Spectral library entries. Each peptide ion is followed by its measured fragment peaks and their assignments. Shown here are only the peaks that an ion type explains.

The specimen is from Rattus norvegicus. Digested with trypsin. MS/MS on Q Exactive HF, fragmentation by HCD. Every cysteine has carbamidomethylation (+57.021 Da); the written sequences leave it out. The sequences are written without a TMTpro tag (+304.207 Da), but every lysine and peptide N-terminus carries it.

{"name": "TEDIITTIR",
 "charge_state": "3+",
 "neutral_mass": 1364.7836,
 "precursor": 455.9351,
 "data": [[158.092,92,"y1-NH3"],[175.108,41,"TT-CO internal"],[175.119,394,"y1"],[185.092,36,"TT-H2O internal"],[187.144,114,"IT-CO internal"],[197.128,33,"IT-H2O internal"],[203.102,40,"TT internal"],[215.139,62,"IT internal"],[271.176,133,"y2-NH3"],[288.203,98,"y2"],[305.214,102,"whole tag"],[372.224,35,"y3-NH3"],[378.267,23,"a1"],[389.250,153,"y3"],[406.262,127,"b1"],[472.287,31,"y4-H2O"],[473.272,39,"y4-NH3"],[490.298,645,"y4"],[507.309,23,"a2"],[535.305,145,"b2"],[585.373,38,"y5-H2O"],[603.382,267,"y5"],[632.320,26,"b3-H2O"],[650.331,1000,"b3"],[735.419,29,"a4"],[763.416,104,"b4"]]}
Chance of being right: 99%

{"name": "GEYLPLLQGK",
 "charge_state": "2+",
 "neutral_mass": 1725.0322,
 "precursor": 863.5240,
 "data": [[136.076,180,"imm(Y)"],[183.149,134,"LP-CO internal"],[211.144,210,"LP internal"],[305.214,304,"whole tag"],[324.228,108,"LPL internal"],[362.236,175,"b1"],[451.320,314,"y1"],[452.286,79,"PLLQ internal"],[463.284,156,"a2"],[491.279,649,"b2"],[508.342,426,"y2"],[618.391,40,"y8^2+"],[619.374,124,"y3-NH3"],[626.347,395,"a3"],[636.401,245,"y3"],[654.342,1000,"b3"],[739.432,263,"a4"],[749.485,195,"y4"],[767.426,750,"b4"],[949.569,63,"a6"],[959.621,413,"y6"],[977.563,169,"b6"],[1072.705,41,"y7"],[1090.648,52,"b7"]]}
Chance of being right: 99%

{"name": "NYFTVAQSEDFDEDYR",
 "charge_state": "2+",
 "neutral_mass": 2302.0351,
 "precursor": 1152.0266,
 "data": [[120.081,72,"imm(F)"],[136.076,146,"imm(Y)"],[157.109,16,"y1-H2O"],[158.093,73,"y1-NH3"],[175.119,263,"y1"],[235.108,19,"DF-CO internal"],[245.077,29,"ED internal"],[251.103,28,"DY-CO internal"],[263.103,23,"DF internal"],[279.097,23,"DY internal"],[305.214,84,"whole tag"],[321.155,109,"y2-NH3"],[332.109,23,"SED internal"],[338.182,1000,"y2"],[360.104,29,"DED internal"],[391.262,73,"a1"],[419.257,295,"b1"],[436.182,21,"y3-NH3"],[453.208,38,"y3"],[554.326,132,"a2"],[582.252,151,"y4"],[582.321,136,"b2"],[701.395,43,"a3"],[729.388,107,"b3"],[802.440,20,"a4"],[812.426,46,"b4-H2O"],[830.436,92,"b4"],[844.348,120,"y6"],[901.510,22,"a5"],[911.494,32,"b5-H2O"],[929.503,36,"b5"],[959.368,16,"y7"],[1000.539,28,"b6"],[1374.539,17,"y11"],[1375.543,23,"y11 M+1"]]}
Chance of being right: 99%

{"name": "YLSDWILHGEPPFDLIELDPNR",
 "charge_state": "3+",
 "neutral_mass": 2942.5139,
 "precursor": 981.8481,
 "data": [[120.081,158,"imm(F)"],[136.076,61,"imm(Y)"],[159.092,260,"imm(W)"],[167.093,35,"HG-CO internal"],[175.119,212,"y1"],[195.088,135,"HG internal"],[212.103,65,"PN internal"],[213.087,35,"DP internal"],[223.155,35,"LH-CO internal"],[227.102,34,"EP internal"],[251.150,73,"LH internal"],[272.135,34,"y2-NH3"],[305.214,108,"whole tag"],[306.119,108,"HGE-H2O internal"],[308.171,59,"LHG internal"],[324.130,75,"HGE internal"],[360.155,105,"PFD internal"],[368.204,35,"y3-H2O"],[369.188,123,"y3-NH3"],[386.214,1000,"y3"],[440.283,50,"a1"],[457.208,137,"PPFD internal"],[468.277,159,"b1"],[473.239,36,"PFDL internal"],[570.292,45,"PPFDL internal"],[581.362,112,"b2"],[743.367,39,"y6"],[783.420,528,"b4"],[941.504,81,"a5"],[969.495,221,"b5"],[1082.583,114,"b6"],[1195.666,53,"b7"],[1196.670,58,"b7 M+1"],[1425.732,60,"y12"],[1426.740,90,"y12 M+1"]]}
Chance of being right: 99%